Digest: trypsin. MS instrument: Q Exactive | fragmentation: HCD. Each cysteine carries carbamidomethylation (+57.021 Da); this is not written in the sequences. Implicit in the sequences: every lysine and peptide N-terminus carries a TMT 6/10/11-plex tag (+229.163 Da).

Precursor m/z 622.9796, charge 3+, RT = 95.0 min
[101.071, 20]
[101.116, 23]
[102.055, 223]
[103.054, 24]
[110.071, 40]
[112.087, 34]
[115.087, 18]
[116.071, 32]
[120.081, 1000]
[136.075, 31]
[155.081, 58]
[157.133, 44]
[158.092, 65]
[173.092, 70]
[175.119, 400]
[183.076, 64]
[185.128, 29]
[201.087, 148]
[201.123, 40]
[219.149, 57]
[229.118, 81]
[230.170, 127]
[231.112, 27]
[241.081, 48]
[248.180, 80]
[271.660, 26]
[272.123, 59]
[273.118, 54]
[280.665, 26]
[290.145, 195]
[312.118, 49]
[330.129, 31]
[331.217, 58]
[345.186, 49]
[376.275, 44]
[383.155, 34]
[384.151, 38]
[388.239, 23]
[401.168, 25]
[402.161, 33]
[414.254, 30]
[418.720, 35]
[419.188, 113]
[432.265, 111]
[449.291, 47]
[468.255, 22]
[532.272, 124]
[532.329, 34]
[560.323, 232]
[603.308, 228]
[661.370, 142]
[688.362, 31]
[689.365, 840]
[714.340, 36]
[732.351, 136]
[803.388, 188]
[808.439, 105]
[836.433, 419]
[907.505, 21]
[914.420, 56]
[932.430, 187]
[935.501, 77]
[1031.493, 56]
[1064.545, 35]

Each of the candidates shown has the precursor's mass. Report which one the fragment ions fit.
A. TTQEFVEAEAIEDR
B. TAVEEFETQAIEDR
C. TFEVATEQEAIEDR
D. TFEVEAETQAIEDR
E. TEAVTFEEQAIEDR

Candidate A, TTQEFVEAEAIEDR. How many b and y ions match? 16 for A, 6 for B, 7 for C, 6 for D and 6 for E.

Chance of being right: 99%
Annotation:
175.119: y1
290.145: y2
419.188: y3
532.272: y4
603.308: y5
732.351: y6
803.388: y7
932.430: y8
1031.493: y9
331.217: b1
432.265: b2
560.323: b3
689.365: b4
836.433: b5
935.501: b6
1064.545: b7
158.092: y1-NH3
273.118: y2-NH3
402.161: y3-NH3
714.340: y6-H2O
914.420: y8-H2O
414.254: b2-H2O
532.329: a3
661.370: a4
808.439: a5
907.505: a6
157.133: internal AI-CO
173.092: internal EA-CO
183.076: internal EA-H2O
185.128: internal AI
201.087: internal EA
201.123: internal VE-CO
229.118: internal VE
272.123: internal AEA
312.118: internal EAE-H2O
330.129: internal EAE
401.168: internal EAEA
101.071: Q immonium
102.055: E immonium
112.087: R-NH3 immonium
120.081: F immonium
230.170: whole tag